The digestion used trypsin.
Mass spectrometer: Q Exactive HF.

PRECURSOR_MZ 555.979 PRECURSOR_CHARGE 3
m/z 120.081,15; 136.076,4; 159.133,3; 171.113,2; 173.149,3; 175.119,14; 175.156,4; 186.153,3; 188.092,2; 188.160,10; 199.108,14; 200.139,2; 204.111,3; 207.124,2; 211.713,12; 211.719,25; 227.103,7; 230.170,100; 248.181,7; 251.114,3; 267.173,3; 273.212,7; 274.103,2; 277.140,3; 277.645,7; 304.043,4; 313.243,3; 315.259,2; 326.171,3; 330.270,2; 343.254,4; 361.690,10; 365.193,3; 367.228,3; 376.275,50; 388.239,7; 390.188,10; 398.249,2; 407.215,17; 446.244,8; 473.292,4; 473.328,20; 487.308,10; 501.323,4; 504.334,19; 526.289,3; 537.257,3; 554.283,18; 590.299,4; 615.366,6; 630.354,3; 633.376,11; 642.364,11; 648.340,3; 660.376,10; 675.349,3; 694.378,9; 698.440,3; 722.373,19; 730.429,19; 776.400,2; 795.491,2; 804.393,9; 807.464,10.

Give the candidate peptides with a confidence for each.
(ac)-AHRFPALTPEQK(tmt), probability 0.99

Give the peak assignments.
120.081 -> imm(F); 204.111 -> b3^2; 230.170 -> whole tag; 251.114 -> b2; 277.645 -> b4^2; 326.171 -> b5^2; 361.690 -> b6^2; 376.275 -> y1; 390.188 -> b3-17; 407.215 -> b3; 487.308 -> y2-17; 504.334 -> y2; 526.289 -> a4; 537.257 -> b4-17; 554.283 -> b4; 615.366 -> y3-18; 633.376 -> y3; 694.378 -> a6; 722.373 -> b6; 730.429 -> y4

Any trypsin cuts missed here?
1 in total, after R3.